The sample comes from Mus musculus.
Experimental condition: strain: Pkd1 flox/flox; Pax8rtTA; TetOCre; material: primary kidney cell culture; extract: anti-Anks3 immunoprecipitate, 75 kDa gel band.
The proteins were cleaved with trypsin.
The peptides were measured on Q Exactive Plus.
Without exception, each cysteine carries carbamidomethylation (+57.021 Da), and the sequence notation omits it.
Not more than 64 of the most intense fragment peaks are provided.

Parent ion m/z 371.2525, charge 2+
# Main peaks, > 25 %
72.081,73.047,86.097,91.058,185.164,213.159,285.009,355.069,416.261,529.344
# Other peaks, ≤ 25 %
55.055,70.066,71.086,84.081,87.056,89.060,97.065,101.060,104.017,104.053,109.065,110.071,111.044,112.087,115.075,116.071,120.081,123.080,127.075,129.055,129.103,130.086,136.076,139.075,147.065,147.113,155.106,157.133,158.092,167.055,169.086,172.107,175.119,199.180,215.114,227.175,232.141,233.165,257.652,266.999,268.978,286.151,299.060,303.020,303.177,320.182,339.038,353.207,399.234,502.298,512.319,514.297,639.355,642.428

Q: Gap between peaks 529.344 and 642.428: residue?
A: The gap equals 113.084 and corresponds to leucine or isoleucine (L/I), which has a residue mass of 113.084.

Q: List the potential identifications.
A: VLLLAGR - 99%

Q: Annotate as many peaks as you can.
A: [(175.119, "y1 +R"), (232.141, "y2 +G"), (303.177, "y3 +A"), (416.261, "y4 +L"), (529.344, "y5 +L"), (642.428, "y6 +L"), (213.159, "b2 +VL"), (158.092, "y1-NH3"), (215.114, "y2-NH3"), (286.151, "y3-NH3"), (399.234, "y4-NH3"), (512.319, "y5-NH3"), (185.164, "a2"), (199.180, "internal-LL-CO"), (227.175, "internal-LL"), (72.081, "Imm-V"), (86.097, "Imm-L/I"), (112.087, "Imm-R-NH3")]